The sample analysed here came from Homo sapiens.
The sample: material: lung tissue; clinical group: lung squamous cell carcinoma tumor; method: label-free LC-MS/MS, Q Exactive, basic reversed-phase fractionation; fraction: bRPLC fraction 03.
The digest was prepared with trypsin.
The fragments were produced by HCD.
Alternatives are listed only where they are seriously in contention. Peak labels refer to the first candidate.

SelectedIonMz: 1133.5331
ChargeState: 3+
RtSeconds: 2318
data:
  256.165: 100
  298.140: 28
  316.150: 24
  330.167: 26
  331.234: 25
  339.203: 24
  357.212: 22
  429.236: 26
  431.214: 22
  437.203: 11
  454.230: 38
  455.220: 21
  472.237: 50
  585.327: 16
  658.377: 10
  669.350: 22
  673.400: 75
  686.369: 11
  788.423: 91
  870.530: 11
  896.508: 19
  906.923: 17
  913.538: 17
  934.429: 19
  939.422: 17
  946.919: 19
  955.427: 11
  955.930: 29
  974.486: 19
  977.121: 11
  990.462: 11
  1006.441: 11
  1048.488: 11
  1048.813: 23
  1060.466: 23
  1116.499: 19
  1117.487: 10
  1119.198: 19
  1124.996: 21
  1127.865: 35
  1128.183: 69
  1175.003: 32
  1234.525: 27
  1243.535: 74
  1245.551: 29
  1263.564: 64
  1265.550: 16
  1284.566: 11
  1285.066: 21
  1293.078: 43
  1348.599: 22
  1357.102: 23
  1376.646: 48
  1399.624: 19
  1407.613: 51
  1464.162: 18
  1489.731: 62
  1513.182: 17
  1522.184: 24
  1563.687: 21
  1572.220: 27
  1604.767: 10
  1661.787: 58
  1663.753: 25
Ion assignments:
b2	256.165
y7	788.423
y6	673.400
y21²⁺	1243.535
y11	1263.564
y13	1489.731
y15	1661.787
y24²⁺	1407.613
b4	472.237
y12	1376.646
y22²⁺	1293.078
b4-H2O	454.230
precursor-NH3³⁺	1127.865
y20²⁺	1175.003
y11-H2O	1245.551
internal VTD-H2O	298.140
y21-H2O²⁺	1234.525
y27²⁺	1572.220
y4-NH3	429.236
internal TDL	330.167
y3	331.234
internal VTD	316.150
b3-H2O	339.203
y23²⁺	1357.102
y23-NH3²⁺	1348.599
b3	357.212
internal TDLT	431.214
y22-NH3²⁺ 13C	1285.066
y27-NH3²⁺	1563.687
b16-NH3²⁺	946.919
y10-H2O	1116.499
y9	974.486
b8-NH3	896.508
y25²⁺	1464.162
b8	913.538
y26-NH3²⁺	1513.182
b5	585.327
y22-NH3²⁺	1284.566
b16²⁺	955.427
b6	686.369
y10-NH3	1117.487
y14	1604.767
a6	658.377
Match: [Carbamyl]-LVTDLTKVHTEC[Carbamidomethyl]C[Carbamidomethyl]HGDLLEC[Carbamidomethyl]ADDRADLAK
How sure: 99%
Lower-ranked matches: nothing close
Mods: carbamylation on the N-terminus, carbamidomethylation on C12, carbamidomethylation on C13 and carbamidomethylation on C20 | Elemental formula: C139H228N42O51S3 | Monoisotopic mass: 3397.5701 Da | Error: +2.2 ppm | Matched intensity: 76% | Cleavages seen: 17 of 28 | Source protein: Albumin (ALB, P02768) | Protein's organism: Homo sapiens | Observed mass: 3397.577 Da | Order taken from the database: L1-V2, T10-H14, E19-C20, A21-D22, R24-D26, L27-K29